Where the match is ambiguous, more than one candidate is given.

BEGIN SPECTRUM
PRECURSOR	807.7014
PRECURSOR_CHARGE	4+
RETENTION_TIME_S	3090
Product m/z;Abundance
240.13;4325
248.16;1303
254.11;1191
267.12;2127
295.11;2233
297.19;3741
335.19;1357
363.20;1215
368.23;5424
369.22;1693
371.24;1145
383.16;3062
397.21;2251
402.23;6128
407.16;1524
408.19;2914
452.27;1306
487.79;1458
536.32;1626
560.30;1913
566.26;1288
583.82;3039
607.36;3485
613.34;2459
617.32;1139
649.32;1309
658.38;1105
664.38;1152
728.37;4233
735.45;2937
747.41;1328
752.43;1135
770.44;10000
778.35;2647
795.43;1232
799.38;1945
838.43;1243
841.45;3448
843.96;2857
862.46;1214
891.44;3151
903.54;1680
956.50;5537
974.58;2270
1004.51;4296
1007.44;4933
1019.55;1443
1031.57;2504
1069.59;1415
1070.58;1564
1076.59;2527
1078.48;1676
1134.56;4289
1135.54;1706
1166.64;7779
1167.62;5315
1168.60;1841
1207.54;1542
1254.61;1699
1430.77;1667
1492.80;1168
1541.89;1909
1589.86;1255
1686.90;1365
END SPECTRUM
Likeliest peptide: APAKPAAKPAAPAKPSSPPPASAPIGEPLGTPTGK
How sure: 99%
Alternative assignments: none
Chemical formula: C146H239N39O43
Mass error: +1.6 ppm
Bond coverage: 17 of 34
From protein: C-terminal processing peptidase (ctpA, Q1LRU0)
Protein positions: 500-534
Measured neutral mass: 3226.776 Da
Ions assigned: b3 = 240.13; int PAK = 297.19; int PPPA = 363.20; b4 = 368.23; int PIGE = 397.21; y4 = 402.23; b10++ = 452.27; b11++ = 487.79; b6 = 536.32; y6 = 560.30; y12++ = 583.82; b7 = 607.36; b22+++ = 664.38; b8 = 735.45; y8-H2O = 752.43; y8 = 770.44; y17++ = 795.43; y18++ = 843.96; b10 = 903.54; y10 = 956.50; b11 = 974.58; b23++ = 1031.57; y11 = 1069.59; y23-NH3++ = 1070.58; precursor+++ = 1076.59; y12 = 1166.64; y31++ = 1430.77; y16 = 1492.80; b17 = 1541.89; y17 = 1589.86; y18 = 1686.90

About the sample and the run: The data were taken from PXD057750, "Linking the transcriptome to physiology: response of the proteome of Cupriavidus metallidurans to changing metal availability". Species of origin: Cupriavidus metallidurans CH34. Sample conditions: medium: Tris-buffered mineral salt medium with sodium gluconate. Enzyme: trypsin. Peptides were fragmented with HCD and the spectra were recorded on Orbitrap Exploris 480.